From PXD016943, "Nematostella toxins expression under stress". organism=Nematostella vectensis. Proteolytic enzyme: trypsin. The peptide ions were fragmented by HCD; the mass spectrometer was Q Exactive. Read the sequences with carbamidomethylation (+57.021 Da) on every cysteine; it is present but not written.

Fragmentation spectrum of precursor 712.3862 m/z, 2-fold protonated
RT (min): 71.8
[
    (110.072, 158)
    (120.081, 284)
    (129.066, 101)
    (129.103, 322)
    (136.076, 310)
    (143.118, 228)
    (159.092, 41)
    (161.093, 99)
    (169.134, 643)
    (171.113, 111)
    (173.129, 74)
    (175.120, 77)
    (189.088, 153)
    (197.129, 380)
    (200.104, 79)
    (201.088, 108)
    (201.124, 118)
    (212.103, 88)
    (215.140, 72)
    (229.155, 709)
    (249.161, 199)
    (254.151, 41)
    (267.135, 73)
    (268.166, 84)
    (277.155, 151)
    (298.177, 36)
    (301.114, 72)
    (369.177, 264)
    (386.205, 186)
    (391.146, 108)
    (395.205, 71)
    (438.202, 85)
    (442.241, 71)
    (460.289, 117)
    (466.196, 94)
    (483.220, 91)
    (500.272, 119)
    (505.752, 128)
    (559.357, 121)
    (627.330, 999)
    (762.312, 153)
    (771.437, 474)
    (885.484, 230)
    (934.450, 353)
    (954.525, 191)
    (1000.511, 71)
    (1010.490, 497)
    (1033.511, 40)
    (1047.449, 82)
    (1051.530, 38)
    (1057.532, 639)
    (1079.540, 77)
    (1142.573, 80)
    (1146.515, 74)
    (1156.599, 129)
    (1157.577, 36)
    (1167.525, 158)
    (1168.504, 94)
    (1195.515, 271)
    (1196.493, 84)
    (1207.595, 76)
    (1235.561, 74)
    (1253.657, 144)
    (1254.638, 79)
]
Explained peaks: 175.120 [y1]; 460.289 [y4]; 559.357 [y5]; 771.437 [y7]; 885.484 [y8]; 1000.511 [y9]; 1057.532 [y10]; 1156.599 [y11]; 1253.657 [y12]; 627.330 [y12++]; 171.113 [b2]; 268.166 [b3]; 143.118 [a2]; 254.151 [PVG internal]; 369.177 [PVGD internal]; 483.220 [PVGDN internal]
Ranked matches:
1. AVPVGDNPDVATLR - almost certain, 99%
PTMs: none
Calculated monoisotopic mass: 1422.7467 Da
Error: +7.8 ppm
Bonds covered: 9 of 13
Source protein: Uncharacterized protein (NEMVEDRAFT_v1g207973, A7S7G4)
Taxon: Nematostella vectensis
Measured neutral mass: 1422.758 Da
Termini: one end was not made by the enzyme